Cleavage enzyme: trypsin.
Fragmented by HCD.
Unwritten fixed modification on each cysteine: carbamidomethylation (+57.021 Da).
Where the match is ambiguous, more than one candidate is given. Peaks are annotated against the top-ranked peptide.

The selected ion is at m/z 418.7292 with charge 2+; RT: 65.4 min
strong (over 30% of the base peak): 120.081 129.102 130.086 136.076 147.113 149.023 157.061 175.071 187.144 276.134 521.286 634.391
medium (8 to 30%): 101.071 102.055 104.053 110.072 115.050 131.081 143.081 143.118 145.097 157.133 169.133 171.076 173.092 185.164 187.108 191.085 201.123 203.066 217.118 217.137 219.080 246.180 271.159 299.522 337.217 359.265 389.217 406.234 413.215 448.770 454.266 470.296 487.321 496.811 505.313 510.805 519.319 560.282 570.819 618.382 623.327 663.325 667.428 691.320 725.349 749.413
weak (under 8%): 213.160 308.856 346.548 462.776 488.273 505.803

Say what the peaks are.
147.11 (y1 +K); 246.18 (y2 +V); 359.27 (y3 +I); 487.32 (y4 +Q); 634.39 (y5 +F); 749.41 (y6 +D); 203.07 (b2 +SD); 129.10 (y1-H2O); 130.09 (y1-NH3); 470.30 (y4-NH3); 175.07 (a2); 389.22 (internal FQI); 101.07 (Q immonium); 120.08 (F immonium)

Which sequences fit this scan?
SDFQIVK
ID confidence: 99%
Other candidates: n/a

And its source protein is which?
Acylphosphatase-1 (ACYP1, P07311), residues 93 to 99.